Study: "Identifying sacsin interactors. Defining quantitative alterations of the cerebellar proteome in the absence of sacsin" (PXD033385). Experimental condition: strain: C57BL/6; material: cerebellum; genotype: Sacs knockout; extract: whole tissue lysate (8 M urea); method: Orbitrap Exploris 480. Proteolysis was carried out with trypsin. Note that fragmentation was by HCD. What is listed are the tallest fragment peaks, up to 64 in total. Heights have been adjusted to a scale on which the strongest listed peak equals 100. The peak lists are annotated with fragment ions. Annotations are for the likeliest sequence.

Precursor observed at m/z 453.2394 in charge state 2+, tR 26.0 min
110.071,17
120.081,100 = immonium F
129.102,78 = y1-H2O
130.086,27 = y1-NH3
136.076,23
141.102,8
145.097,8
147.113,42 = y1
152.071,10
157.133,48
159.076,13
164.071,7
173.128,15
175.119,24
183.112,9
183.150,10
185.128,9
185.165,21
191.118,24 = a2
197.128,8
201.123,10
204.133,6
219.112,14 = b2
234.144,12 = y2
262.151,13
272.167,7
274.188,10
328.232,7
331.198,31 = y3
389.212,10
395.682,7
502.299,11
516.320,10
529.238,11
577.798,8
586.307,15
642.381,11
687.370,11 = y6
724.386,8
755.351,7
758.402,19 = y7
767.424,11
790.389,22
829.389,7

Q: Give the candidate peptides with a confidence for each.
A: FAENIPSK
Match confidence: secure